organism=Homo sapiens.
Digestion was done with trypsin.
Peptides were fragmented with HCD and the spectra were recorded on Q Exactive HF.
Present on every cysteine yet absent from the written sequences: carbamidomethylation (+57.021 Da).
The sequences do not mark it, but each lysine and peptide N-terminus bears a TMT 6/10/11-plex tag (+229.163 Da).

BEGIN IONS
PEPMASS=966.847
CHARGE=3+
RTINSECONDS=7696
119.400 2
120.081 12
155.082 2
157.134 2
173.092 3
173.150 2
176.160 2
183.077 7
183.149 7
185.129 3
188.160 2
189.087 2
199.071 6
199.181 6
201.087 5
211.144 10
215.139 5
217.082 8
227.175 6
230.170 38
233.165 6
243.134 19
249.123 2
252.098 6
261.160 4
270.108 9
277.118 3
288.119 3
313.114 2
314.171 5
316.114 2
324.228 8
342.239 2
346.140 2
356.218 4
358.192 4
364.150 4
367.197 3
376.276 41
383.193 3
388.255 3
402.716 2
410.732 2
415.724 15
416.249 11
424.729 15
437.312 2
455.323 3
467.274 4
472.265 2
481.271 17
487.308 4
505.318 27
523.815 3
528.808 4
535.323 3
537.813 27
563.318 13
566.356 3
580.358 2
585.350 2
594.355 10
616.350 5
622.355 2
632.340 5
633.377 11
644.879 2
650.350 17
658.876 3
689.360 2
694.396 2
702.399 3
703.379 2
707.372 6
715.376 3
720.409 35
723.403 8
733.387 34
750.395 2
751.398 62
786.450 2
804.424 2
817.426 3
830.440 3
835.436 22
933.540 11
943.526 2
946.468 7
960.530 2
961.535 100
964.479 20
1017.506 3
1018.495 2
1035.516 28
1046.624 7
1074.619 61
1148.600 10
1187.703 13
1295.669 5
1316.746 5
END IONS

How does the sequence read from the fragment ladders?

The precursor is at m/z 966.847, its charge is 3+, and its neutral mass is 2897.519 Da.

y series, read from the C-terminus, starting from water plus a proton (19.018):
y1 376.276: +357.258 = K(+229.16)
y2 505.318: +129.042 = E
y3 633.377: +128.059 = Q
y4 720.409: +87.032 = S
y5 835.436: +115.027 = D
y6 964.479: +129.043 = E
y7 1035.516: +71.037 = A
y8 1148.600: +113.084 = L/I
y9 1295.669: +147.069 = F
End of the y ladder to MH+: 1602.86 = a gap of unknown composition

b ladder, read from the N-terminal end, beginning with a proton (1.007):
b1 416.249: +415.242 = W with the terminal +229.16
b2 563.318: +147.069 = F
b3 650.350: +87.032 = S
b4 751.398: +101.048 = T
b6 961.535: +210.137 = possibly L/I + P
b7 1074.619: +113.084 = L/I
b8 1187.703: +113.084 = L/I
b9 1316.746: +129.043 = E

b 1316.746 plus y 1295.669 differs from the neutral mass plus two protons by 287.12 = possibly T + W

Partial sequence: WFST{210.137}LLE{287.12}FLAEDSQEK. Leu and Ile weigh the same, so both are written L.

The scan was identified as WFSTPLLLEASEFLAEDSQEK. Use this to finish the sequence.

210.137 = PL (calculated 210.137)
287.12 = ASE (calculated 287.112)
The whole peptide comes to 2897.510 Da, against 2897.519 measured.

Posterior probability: 99%
Peak labels: 961.535 is b6; 751.398 is b4; 1074.619 is b7; 376.276 is y1; 230.170 is tag ion; 720.409 is y4; 733.387 is b4-18; 1035.516 is y7; 505.318 is y2; 835.436 is y5; 964.479 is y6; 243.134 is internal LE; 650.350 is b3; 1187.703 is b8; 563.318 is b2; 120.081 is immonium F; 416.249 is b1; 633.377 is y3; 933.540 is a6; 1148.600 is y8; 211.144 is internal PL; 270.108 is internal EAS-18; 324.228 is internal PLL; 217.082 is internal SE; 723.403 is a4; 183.149 is internal PL-28; 183.077 is internal EA-18; 1046.624 is a7; 946.468 is y6-18; 227.175 is internal LL; 199.071 is internal SE-18; 199.181 is internal LL-28; 233.165 is internal FL-28; 1295.669 is y9; 616.350 is y3-17; 201.087 is internal EA; 215.139 is internal LE-28; 1316.746 is b9; 632.340 is b3-18; 314.171 is internal LEA; 261.160 is internal FL; 356.218 is internal LLE; 364.150 is internal SEF; 487.308 is y2-18; 1017.506 is y7-18; 817.426 is y5-18; 566.356 is internal PLLLE; 388.255 is a1; 830.440 is b5-18; 277.118 is internal EF; 173.092 is internal EA-28; 288.119 is internal EAS; 702.399 is y4-18; 185.129 is internal LA; 535.323 is a2; 249.123 is internal EF-28; 622.355 is a3; 316.114 is internal AED; 1018.495 is y7-17; 346.140 is internal SEF-18; 437.312 is internal PLLL; 189.087 is internal ST; 157.134 is internal LA-28; 750.395 is y18^3+; 703.379 is y4-17; 943.526 is b6-18